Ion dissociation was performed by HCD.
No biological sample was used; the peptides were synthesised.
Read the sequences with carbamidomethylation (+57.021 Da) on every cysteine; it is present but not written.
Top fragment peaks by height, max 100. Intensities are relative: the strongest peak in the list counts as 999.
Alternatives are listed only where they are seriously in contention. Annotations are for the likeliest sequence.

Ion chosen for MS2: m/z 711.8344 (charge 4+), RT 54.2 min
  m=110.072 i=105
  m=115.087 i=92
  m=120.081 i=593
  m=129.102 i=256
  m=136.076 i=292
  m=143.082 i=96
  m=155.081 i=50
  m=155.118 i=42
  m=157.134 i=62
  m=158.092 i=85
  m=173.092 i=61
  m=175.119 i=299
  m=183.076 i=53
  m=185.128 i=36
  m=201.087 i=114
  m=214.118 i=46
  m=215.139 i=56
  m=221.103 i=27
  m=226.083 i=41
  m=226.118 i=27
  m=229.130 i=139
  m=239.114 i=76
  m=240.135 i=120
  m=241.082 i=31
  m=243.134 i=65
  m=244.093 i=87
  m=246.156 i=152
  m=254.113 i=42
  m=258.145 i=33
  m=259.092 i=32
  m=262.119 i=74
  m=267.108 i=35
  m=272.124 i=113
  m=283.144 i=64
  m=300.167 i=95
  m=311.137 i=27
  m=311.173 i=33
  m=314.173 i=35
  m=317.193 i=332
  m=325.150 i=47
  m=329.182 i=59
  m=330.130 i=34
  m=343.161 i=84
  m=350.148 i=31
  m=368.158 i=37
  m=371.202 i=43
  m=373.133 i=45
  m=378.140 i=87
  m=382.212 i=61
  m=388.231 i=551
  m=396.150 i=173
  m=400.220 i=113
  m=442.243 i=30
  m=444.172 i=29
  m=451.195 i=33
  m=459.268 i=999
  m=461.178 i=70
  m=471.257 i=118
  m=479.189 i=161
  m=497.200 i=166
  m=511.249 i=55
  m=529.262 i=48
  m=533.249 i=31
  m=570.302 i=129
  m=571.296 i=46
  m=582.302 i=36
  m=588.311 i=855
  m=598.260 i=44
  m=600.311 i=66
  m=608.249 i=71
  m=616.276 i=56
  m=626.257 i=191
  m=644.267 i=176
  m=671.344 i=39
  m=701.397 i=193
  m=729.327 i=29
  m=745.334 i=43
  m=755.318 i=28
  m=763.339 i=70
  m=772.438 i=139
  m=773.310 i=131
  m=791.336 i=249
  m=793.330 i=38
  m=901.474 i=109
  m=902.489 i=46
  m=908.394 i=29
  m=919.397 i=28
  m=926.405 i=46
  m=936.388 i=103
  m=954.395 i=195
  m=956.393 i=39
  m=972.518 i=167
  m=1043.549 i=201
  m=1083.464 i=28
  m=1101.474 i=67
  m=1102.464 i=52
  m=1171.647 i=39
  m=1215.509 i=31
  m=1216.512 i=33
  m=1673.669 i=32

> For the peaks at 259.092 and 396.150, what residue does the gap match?
The two peaks differ by 137.058; this matches histidine (H), residue mass 137.059.

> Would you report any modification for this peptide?
None.

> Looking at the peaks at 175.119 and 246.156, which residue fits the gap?
Peak-to-peak difference 71.037; matches alanine (A), residue mass 71.037.

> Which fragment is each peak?
y1 = 175.119; y2 = 246.156; y3 = 317.193; y4 = 388.231; y5 = 459.268; y6 = 588.311; y7 = 701.397; y8 = 772.438; y9 = 901.474; y10 = 972.518; y11 = 1043.549; y12 = 1171.647; b2 = 259.092; b3 = 396.150; b4 = 497.200; b5 = 644.267; b6 = 791.336; b7 = 954.395; b8 = 1101.474; b9 = 1215.509; b13 = 1673.669; y1-NH3 = 158.092; y2-NH3 = 229.130; y3-NH3 = 300.167; y4-NH3 = 371.202; y5-NH3 = 442.243; y6-H2O = 570.302; b2-H2O = 241.082; b3-H2O = 378.140; b4-H2O = 479.189; b5-H2O = 626.257; b7-H2O = 936.388; b8-H2O = 1083.464; a3 = 368.158; a5 = 616.276; a6 = 763.339; a7 = 926.405; internal AA-CO = 115.087; internal AA = 143.082; internal AL-CO = 157.134; internal EA-CO = 173.092; internal EA-H2O = 183.076; internal AL = 185.128; internal EA = 201.087; internal AAA = 214.118; internal LE-CO = 215.139; internal HT-H2O = 221.103; internal NE-H2O = 226.083; internal HT = 239.114; internal EK-H2O = 240.135; internal LE = 243.134; internal NE = 244.093; internal AAE-H2O = 254.113; internal EK = 258.145; internal FN = 262.119; internal EH = 267.108; internal AAE = 272.124; internal FY-CO = 283.144; internal FY = 311.137; internal AEK-H2O = 311.173; internal EAL = 314.173; internal AEK = 329.182; internal EEA = 330.130; internal AAEA = 343.161; internal NEE = 373.133; internal AEKA = 400.220; internal NEEA = 444.172; internal HTFF = 533.249; imm. H = 110.072; imm. F = 120.081; imm. Y = 136.076; b9 isotope = 1216.512

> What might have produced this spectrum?
EEHTFFYFNEEAEKAAEALEAAAAR
Probability correct: 99%
Alternative assignments: nothing close

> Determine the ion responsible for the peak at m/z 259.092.
The signal at m/z 259.092 corresponds to b2, namely the first 2 residues (EE), charge 1+.

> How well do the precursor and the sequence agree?
We calculate m/z 711.8332, so the error is +1.6 ppm.

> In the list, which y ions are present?
y1, y2, y3, y4, y5, y6, y7, y8, y9, y10, y11 and y12.

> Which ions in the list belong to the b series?
b2, b3, b4, b5, b6, b7, b8, b9 and b13.